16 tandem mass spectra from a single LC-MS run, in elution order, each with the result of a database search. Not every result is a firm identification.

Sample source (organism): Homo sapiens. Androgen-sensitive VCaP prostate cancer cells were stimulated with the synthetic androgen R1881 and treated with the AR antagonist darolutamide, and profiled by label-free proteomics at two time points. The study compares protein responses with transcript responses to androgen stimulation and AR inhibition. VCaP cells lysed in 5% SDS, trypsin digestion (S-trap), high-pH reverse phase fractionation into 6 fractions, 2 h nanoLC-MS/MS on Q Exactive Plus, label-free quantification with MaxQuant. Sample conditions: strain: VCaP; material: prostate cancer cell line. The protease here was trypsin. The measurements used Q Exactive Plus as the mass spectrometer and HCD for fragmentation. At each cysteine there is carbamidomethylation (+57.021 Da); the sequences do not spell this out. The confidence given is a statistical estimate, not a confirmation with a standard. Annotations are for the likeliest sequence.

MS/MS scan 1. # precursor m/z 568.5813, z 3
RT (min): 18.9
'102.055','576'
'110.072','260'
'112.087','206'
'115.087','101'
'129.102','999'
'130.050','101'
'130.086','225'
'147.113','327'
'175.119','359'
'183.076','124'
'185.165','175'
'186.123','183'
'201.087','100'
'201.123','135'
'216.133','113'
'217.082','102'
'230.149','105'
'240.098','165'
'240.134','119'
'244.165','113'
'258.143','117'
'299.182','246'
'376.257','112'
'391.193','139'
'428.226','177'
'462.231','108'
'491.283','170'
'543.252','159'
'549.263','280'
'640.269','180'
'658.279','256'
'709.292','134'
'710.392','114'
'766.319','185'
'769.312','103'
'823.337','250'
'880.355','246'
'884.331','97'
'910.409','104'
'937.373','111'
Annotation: 147.113 -> y1 +K, 376.257 -> y3 +TK, 491.283 -> y4 +D, 299.182 -> b3 +RAA, 428.226 -> b4 +E, 543.252 -> b5 +D, 640.269 -> b6 +D[Dehydrated], 769.312 -> b7 +E, 884.331 -> b8 +D, 129.102 -> y1-H2O, 130.086 -> y1-NH3, 102.055 -> imm E, 112.087 -> imm R-NH3
Assignment: RAAEDD[Dehydrated]EDDDVDTKK
Est. probability: 50%
Not ruled out: RAAEDDE[Dehydrated]DDDVDTKK (confidence 20%); RAAEDDED[Dehydrated]DDVDTKK (confidence 10%)

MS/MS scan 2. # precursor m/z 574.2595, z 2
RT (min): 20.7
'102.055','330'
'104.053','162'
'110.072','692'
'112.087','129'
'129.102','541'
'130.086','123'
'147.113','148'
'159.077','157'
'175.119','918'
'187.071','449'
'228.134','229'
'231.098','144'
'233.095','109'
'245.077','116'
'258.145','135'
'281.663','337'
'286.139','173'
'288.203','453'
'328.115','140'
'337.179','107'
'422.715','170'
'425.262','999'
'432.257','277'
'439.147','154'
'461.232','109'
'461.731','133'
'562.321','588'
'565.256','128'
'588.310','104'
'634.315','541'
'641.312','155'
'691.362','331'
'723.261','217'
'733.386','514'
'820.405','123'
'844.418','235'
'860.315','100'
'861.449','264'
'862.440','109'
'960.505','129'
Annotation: 175.119 -> y1 +R, 288.203 -> y2 +L, 425.262 -> y3 +H, 562.321 -> y4 +H, 281.663 -> y4^2, 691.362 -> y5 +E, 820.405 -> y6 +E, 461.232 -> y7^2 +T, 328.115 -> b3 +ED[Dehydrated]T, 723.261 -> b6 +EEH, 860.315 -> b7 +H, 337.179 -> y5-H2O^2, 439.147 -> b4-H2O, 102.055 -> a1, 565.256 -> p-H2O^2, 231.098 -> internal TE, 110.072 -> imm H, 112.087 -> imm R-NH3
Assignment: ED[Dehydrated]TEEHHLR
Est. probability: 65%
Not ruled out: E[Dehydrated]DTEEHHLR (confidence 15%); EDT[Dehydrated]EEHHLR (confidence 10%)

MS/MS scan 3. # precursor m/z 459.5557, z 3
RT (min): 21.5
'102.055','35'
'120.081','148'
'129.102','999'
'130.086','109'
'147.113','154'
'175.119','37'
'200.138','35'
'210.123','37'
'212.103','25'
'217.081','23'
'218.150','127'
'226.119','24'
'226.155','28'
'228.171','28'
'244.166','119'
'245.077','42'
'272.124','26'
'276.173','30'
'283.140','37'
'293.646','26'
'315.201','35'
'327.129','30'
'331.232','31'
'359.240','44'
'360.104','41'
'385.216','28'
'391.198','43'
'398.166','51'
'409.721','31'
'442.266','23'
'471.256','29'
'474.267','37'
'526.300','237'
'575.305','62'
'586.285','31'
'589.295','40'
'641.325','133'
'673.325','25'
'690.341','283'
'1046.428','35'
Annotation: 147.113 -> y1 +K, 218.150 -> y2 +A, 331.232 -> y3 +I, 575.305 -> y5 +DE, 471.256 -> b4, 586.285 -> b5 +D, 293.646 -> b5^2, 1046.428 -> b9, 129.102 -> y1-H2O, 130.086 -> y1-NH3, 442.266 -> y4-H2O, 210.123 -> b2-H2O, 200.138 -> a2, 360.104 -> internal DDE, 102.055 -> imm E
Assignment: [Formyl]-AKKDDTDDEIAK
Est. probability: 85%
Cleavages seen: 6 of 11 | Order not shown by the fragments: A1-D4, T6-D7, D8-E9

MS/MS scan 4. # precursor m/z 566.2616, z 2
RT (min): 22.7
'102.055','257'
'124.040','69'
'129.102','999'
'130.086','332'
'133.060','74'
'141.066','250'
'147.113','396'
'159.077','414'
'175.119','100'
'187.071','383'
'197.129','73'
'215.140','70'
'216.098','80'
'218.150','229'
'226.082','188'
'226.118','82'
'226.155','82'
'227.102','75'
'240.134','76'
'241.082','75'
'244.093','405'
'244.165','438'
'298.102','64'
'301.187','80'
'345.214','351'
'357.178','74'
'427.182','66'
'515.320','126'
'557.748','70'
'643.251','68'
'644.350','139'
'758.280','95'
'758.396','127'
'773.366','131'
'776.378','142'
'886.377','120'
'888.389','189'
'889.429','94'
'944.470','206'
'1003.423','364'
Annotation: 147.113 -> y1 +K, 218.150 -> y2 +A, 773.366 -> y7, 888.389 -> y8 +D, 1003.423 -> y9 +D, 129.102 -> y1-H2O, 130.086 -> y1-NH3, 226.118 -> b2-H2O, 227.102 -> b2-NH3, 557.748 -> p-NH3^2, 102.055 -> imm E
Assignment: KDDTDD[Dehydrated]EIAK
Est. probability: 35%
Not ruled out: KDDTD[Dehydrated]DEIAK (confidence 35%); KDDT[Dehydrated]DDEIAK (confidence 10%); KDDTDDE[Dehydrated]IAK (confidence 5%)

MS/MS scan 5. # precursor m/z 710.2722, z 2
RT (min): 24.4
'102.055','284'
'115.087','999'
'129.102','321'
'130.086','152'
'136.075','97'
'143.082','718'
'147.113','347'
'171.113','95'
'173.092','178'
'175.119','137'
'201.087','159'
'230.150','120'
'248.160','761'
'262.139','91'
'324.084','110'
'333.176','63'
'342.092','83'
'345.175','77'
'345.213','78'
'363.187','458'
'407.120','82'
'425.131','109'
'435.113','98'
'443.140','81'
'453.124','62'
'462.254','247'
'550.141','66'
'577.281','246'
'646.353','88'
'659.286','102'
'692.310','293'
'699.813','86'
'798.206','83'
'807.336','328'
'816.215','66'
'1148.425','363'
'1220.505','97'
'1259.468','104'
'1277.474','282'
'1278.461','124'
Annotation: 147.113 -> y1 +K, 248.160 -> y2 +T, 363.187 -> y3 +D, 462.254 -> y4 +V, 577.281 -> y5 +D, 692.310 -> y6 +D, 807.336 -> y7 +D, 1148.425 -> y10 +DD[Dehydrated]E, 1277.474 -> y11 +E, 143.082 -> b2 +AA, 129.102 -> y1-H2O, 130.086 -> y1-NH3, 230.150 -> y2-H2O, 345.175 -> y3-H2O, 115.087 -> a2, 173.092 -> internal AE-CO, 201.087 -> internal AE, 324.084 -> internal EDD[Dehydrated]-H2O, 342.092 -> internal EDD[Dehydrated], 102.055 -> imm E
Assignment: AAEDD[Dehydrated]EDDDVDTK
Est. probability: 40%
Not ruled out: AAED[Dehydrated]DEDDDVDTK (confidence 40%); AAEDDE[Dehydrated]DDDVDTK (confidence 10%)

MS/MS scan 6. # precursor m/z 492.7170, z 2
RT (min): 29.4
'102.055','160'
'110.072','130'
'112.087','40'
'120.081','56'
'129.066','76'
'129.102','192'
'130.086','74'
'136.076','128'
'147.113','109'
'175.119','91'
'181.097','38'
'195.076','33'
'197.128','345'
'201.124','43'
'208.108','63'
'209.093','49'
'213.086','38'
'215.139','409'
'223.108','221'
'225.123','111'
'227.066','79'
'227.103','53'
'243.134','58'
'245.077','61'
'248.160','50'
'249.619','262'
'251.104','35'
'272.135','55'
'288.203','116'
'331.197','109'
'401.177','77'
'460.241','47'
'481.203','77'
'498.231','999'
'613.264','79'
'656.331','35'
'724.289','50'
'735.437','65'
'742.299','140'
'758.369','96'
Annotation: 175.119 -> y1 +R, 272.135 -> y2 +D[Dehydrated], 401.177 -> y3 +E, 498.231 -> y4 +P, 249.619 -> y4^2, 742.299 -> y6 +ED, 243.134 -> b2 +EI, 481.203 -> y4-NH3, 724.289 -> y6-H2O, 225.123 -> b2-H2O, 102.055 -> a1, 215.139 -> a2, 209.093 -> internal PE-H2O, 213.086 -> internal DP, 227.066 -> internal ED[Dehydrated], 227.103 -> internal PE, 245.077 -> internal ED, 112.087 -> imm R-NH3
Assignment: EIEDPED[Dehydrated]R
Est. probability: 85%
Cleavages seen: 5 of 7 | Order not shown by the fragments: E1-I2, E3-D4

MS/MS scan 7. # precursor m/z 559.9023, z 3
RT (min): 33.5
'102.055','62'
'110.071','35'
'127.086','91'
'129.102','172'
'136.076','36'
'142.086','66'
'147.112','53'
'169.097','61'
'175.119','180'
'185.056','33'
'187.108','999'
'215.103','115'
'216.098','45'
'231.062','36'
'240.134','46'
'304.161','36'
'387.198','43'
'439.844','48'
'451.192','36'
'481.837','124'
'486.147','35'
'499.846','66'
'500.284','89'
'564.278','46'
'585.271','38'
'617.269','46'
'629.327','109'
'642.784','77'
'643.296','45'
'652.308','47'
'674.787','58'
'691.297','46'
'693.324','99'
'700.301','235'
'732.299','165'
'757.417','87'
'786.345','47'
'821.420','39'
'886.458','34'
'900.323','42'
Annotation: 175.119 -> y1 +R, 304.161 -> y2 +E, 451.192 -> y3 +M[Oxidation], 564.278 -> y4 +L, 693.324 -> y5 +E, 821.420 -> y6 +K, 617.269 -> y10^2, 674.787 -> y11^2 +D, 732.299 -> y12^2 +D, 215.103 -> b2 +DV, 387.198 -> y3-CH4SO, 500.284 -> y4-CH4SO, 629.327 -> y5-CH4SO, 757.417 -> y6-CH4SO, 886.458 -> y7-CH4SO, 585.271 -> y10-CH4SO^2, 642.784 -> y11-CH4SO^2, 700.301 -> y12-CH4SO^2, 187.108 -> a2, 231.062 -> internal DD, 102.055 -> imm E
Assignment: DVDDD[Dehydrated]GEEKELM[Oxidation]ER
Est. probability: 55%
Not ruled out: DVDDDGE[Dehydrated]EKELM[Oxidation]ER (confidence 10%); DVDDDGEE[Dehydrated]KELM[Oxidation]ER (confidence 10%); DVDD[Dehydrated]DGEEKELM[Oxidation]ER (confidence 5%)

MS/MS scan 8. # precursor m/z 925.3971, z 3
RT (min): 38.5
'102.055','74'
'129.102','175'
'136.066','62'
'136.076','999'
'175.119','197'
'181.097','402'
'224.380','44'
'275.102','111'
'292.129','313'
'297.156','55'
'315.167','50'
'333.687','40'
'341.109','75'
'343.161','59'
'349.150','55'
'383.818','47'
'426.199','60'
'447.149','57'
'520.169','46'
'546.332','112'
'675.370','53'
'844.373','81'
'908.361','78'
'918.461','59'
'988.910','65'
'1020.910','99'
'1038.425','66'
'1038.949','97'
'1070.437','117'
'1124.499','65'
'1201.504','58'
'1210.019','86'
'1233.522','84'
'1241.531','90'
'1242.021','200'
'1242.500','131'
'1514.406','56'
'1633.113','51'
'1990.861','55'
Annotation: 175.119 -> y1 +R, 546.332 -> y4 +KKD, 675.370 -> y5 +E, 918.461 -> y7 +NE, 1020.910 -> y16^2, 1070.437 -> y17^2 +V, 1241.531 -> y21^2, 292.129 -> b2 +YQ, 349.150 -> b3 +G, 1242.500 -> b21^2, 988.910 -> y16-CH4SO^2, 275.102 -> b2-NH3, 447.149 -> b4-NH3, 844.373 -> b8-H2O, 1233.522 -> b21-H2O^2, 343.161 -> internal GDGI, 102.055 -> imm E, 136.076 -> imm Y
Assignment: YQGDGIVEDEEETM[Oxidation]ENNEEKKDR with an M+1 precursor
Est. probability: 90%
Cleavages seen: 9 of 22 | Order not shown by the fragments: Y1-Q2, D4-I6, E8-N16, N17-E18

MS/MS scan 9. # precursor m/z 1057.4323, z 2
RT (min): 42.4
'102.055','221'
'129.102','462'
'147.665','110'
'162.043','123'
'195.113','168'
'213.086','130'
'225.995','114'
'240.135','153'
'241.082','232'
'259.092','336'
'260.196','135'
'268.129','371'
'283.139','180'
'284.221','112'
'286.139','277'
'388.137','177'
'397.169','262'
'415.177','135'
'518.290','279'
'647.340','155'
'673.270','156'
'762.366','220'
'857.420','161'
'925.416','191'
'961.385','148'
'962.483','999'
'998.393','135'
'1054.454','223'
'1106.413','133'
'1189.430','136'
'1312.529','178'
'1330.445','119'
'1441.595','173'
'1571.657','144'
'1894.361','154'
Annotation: 260.196 -> y2 +LK, 518.290 -> y5 +GSN, 647.340 -> y6 +E, 762.366 -> y7 +D, 925.416 -> y8 +Y, 1054.454 -> y9 +E, 1312.529 -> y11 +EE, 1441.595 -> y12 +E, 286.139 -> b2 +[Formyl]-KE, 415.177 -> b3 +E, 673.270 -> b5 +EE, 1189.430 -> b9, 268.129 -> b2-H2O, 397.169 -> b3-H2O, 129.102 -> a1, 241.082 -> internal EE-H2O, 259.092 -> internal EE, 102.055 -> imm E
Assignment: [Formyl]-KEEEEEEEEYDEGSNLK
Est. probability: 85%
Cleavages seen: 10 of 16 | Order not shown by the fragments: K1-E2, G13-N15, L16-K17

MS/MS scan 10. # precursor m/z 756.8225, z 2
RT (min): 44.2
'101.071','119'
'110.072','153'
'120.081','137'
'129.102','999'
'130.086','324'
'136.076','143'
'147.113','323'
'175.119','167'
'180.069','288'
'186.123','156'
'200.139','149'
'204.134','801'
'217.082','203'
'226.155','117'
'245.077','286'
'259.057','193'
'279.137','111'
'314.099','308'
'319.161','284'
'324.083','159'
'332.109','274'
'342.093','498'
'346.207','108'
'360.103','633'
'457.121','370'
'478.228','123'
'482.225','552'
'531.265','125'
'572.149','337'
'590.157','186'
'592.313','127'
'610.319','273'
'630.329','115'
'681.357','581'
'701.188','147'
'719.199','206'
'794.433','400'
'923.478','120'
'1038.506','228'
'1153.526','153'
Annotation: 147.113 -> y1 +K, 204.134 -> y2 +G, 319.161 -> y3 +D, 482.225 -> y4 +Y, 610.319 -> y5 +K, 681.357 -> y6 +A, 794.433 -> y7 +I, 923.478 -> y8 +E, 1038.506 -> y9 +D, 1153.526 -> y10 +D, 259.057 -> b2 +[Formyl]-DD, 360.103 -> b3 +T, 590.157 -> b5 +DD, 719.199 -> b6 +E, 129.102 -> y1-H2O, 130.086 -> y1-NH3, 186.123 -> y2-H2O, 592.313 -> y5-H2O, 342.093 -> b3-H2O, 457.121 -> b4-H2O, 572.149 -> b5-H2O, 701.188 -> b6-H2O, 332.109 -> a3, 200.139 -> internal AK, 217.082 -> internal DT, 245.077 -> internal DE, 478.228 -> internal AKYD, 136.076 -> imm Y
Assignment: [Formyl]-DDTDDEIAKYDGK
Est. probability: 90%
Cleavages seen: 11 of 12 | Order not shown by the fragments: D1-D2

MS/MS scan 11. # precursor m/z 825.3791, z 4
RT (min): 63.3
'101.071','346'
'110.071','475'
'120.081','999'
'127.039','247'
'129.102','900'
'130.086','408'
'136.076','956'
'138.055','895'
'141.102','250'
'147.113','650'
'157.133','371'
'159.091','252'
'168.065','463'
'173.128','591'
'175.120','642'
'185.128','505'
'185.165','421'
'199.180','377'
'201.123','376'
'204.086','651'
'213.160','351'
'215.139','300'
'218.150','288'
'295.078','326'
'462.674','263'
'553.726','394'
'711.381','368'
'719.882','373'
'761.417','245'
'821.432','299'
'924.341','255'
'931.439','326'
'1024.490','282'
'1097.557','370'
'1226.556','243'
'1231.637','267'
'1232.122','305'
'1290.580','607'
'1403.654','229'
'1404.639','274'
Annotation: 147.113 -> y1 +K, 218.150 -> y2 +A, 711.381 -> y6, 1290.580 -> y11, 1403.654 -> y12 +L, 295.078 -> b2 +MM[Dioxidation], 924.341 -> b8, 462.674 -> b8^2, 129.102 -> y1-H2O, 130.086 -> y1-NH3, 201.123 -> y2-NH3, 553.726 -> b10-H2O^2, 101.071 -> imm Q, 110.071 -> imm H
Assignment: MM[Dioxidation]VDKDGDVTVTNDGATILSMM[Oxidation]DVDHQIAK
Est. probability: 20%
Not ruled out: M[Dioxidation]MVDKDGDVTVTNDGATILSMM[Oxidation]DVDHQIAK (confidence 15%); M[Dioxidation]MVDKDGDVTVTNDGATILSM[Oxidation]MDVDHQIAK (confidence 5%)

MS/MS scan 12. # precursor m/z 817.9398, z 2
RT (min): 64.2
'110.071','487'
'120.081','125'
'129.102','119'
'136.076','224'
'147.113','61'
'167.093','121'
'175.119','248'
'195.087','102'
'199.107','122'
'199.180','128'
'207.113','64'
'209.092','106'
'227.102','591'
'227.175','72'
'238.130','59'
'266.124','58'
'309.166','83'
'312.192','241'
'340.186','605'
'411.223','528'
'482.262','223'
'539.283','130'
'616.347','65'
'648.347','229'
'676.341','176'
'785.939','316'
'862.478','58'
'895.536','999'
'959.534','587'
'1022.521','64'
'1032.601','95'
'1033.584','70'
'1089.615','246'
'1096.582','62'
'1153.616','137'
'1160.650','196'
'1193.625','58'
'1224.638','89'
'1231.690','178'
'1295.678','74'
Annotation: 175.119 -> y1 +R, 862.478 -> y7, 959.534 -> y8 +P, 1096.582 -> y9 +H, 1153.616 -> y10 +G, 1295.678 -> y12 +AA, 648.347 -> y12^2, 227.102 -> b2 +[Formyl]-TP, 340.186 -> b3 +I, 411.223 -> b4 +A, 482.262 -> b5 +A, 539.283 -> b6 +G, 676.341 -> b7 +H, 895.536 -> y8-CH4SO, 1032.601 -> y9-CH4SO, 1089.615 -> y10-CH4SO, 1160.650 -> y11-CH4SO, 1231.690 -> y12-CH4SO, 616.347 -> y12-CH4SO^2, 209.092 -> b2-H2O, 199.107 -> a2, 312.192 -> a3, 785.939 -> p-CH4SO^2, 167.093 -> internal GH-CO, 195.087 -> internal GH, 199.180 -> internal LL-CO, 227.175 -> internal LL, 266.124 -> internal AGH, 110.071 -> imm H
Assignment: [Formyl]-TPIAAGHPSM[Oxidation]NLLLR
Est. probability: 90%
Cleavages seen: 8 of 14 | Order not shown by the fragments: T1-P2, S9-L14

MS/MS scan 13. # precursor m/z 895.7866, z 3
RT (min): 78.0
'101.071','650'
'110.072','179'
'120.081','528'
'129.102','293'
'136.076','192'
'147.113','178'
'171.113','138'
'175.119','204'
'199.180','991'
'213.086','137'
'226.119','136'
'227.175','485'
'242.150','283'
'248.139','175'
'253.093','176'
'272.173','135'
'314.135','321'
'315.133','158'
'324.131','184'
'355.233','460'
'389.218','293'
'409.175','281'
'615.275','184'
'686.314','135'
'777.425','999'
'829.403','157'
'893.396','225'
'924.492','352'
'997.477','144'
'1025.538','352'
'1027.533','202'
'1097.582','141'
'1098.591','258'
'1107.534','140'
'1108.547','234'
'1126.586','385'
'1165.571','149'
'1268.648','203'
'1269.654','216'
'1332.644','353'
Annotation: 147.113 -> y1 +K, 409.175 -> y3 +M[Oxidation]D, 893.396 -> y7, 1107.534 -> y9 +TL, 1332.644 -> y11 +PQ, 227.175 -> b2 +LL, 355.233 -> b3 +Q, 129.102 -> y1-H2O, 829.403 -> y7-CH4SO, 1268.648 -> y11-CH4SO, 199.180 -> a2, 242.150 -> internal AVA, 324.131 -> internal AHD, 389.218 -> internal LQF, 101.071 -> imm Q, 110.072 -> imm H, 120.081 -> imm F, 1108.547 -> y9 M+1, 1269.654 -> y11-CH4SO M+1
Assignment: LLQFLDQAVAHDPQTLEQNIM[Oxidation]DK with an M+2 precursor
Est. probability: 90%
Cleavages seen: 7 of 22 | Order not shown by the fragments: F4-D12, P13-Q14, T15-L16, E17-I20, M21-D22

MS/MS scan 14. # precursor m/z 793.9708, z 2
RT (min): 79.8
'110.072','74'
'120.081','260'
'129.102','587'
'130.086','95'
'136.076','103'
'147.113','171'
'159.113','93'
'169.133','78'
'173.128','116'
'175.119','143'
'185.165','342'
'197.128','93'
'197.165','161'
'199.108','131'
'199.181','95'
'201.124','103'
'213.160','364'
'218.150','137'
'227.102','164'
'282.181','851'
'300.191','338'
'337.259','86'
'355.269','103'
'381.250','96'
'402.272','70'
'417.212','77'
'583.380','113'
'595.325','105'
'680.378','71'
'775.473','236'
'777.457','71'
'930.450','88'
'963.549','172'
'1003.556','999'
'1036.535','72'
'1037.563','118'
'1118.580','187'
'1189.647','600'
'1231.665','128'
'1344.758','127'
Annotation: 175.119 -> y1 +R, 777.457 -> y6, 1003.556 -> y8 +PE, 1118.580 -> y9 +D, 1231.665 -> y10 +L, 1344.758 -> y11 +L, 355.269 -> b3 +KLL, 583.380 -> b5 +LD, 337.259 -> b3-H2O, 120.081 -> imm F
Assignment: KLLLDPEFTLLQR with an M+1 precursor
Est. probability: 99%
Cleavages seen: 6 of 12 | Order not shown by the fragments: K1-L2, P6-E7, F8-Q12

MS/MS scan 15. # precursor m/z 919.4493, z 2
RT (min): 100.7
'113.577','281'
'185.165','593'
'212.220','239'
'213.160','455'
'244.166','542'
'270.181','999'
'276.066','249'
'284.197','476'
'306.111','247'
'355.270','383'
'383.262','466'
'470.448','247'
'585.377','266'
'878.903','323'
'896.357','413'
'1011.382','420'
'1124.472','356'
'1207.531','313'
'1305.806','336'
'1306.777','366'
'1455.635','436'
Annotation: 896.357 -> y7, 1011.382 -> y8 +D, 1124.472 -> y9 +I, 1455.635 -> y12 +LAM[Oxidation], 213.160 -> b2 +VL, 270.181 -> b3 +G, 383.262 -> b4 +I, 185.165 -> a2, 355.270 -> a4, 284.197 -> internal LGI
Assignment: VLGILAM[Oxidation]IDEGETDW[Dioxidation]K
Est. probability: 35%

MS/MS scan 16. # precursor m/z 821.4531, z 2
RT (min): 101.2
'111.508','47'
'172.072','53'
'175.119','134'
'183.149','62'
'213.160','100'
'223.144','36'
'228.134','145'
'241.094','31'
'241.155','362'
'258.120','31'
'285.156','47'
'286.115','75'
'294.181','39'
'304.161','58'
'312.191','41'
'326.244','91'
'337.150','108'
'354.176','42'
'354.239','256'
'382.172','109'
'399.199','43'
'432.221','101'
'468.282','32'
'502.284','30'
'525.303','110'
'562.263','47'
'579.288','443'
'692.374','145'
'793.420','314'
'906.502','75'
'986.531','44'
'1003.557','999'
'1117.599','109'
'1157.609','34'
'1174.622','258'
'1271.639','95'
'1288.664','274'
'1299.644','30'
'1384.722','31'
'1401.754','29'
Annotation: 175.119 -> y1 +R, 304.161 -> y2 +E, 432.221 -> y3 +Q, 579.288 -> y4 +F, 692.374 -> y5 +I, 793.420 -> y6 +T, 906.502 -> y7 +I, 1003.557 -> y8 +P, 502.284 -> y8^2, 1117.599 -> y9 +N, 1174.622 -> y10 +G, 1288.664 -> y11 +N, 1401.754 -> y12 +I, 241.155 -> b2 +[Formyl]-LV, 354.239 -> b3 +I, 468.282 -> b4 +N, 525.303 -> b5 +G, 562.263 -> y4-NH3, 986.531 -> y8-NH3, 1271.639 -> y11-NH3, 1384.722 -> y12-NH3, 223.144 -> b2-H2O, 213.160 -> a2, 326.244 -> a3, 172.072 -> internal NG, 228.134 -> internal IN, 285.156 -> internal ING, 286.115 -> internal NGN, 294.181 -> internal PIT-H2O, 312.191 -> internal PIT, 399.199 -> internal INGN
Assignment: [Formyl]-LVINGNPITIFQER
Est. probability: 85%
Cleavages seen: 12 of 13 | Order not shown by the fragments: L1-V2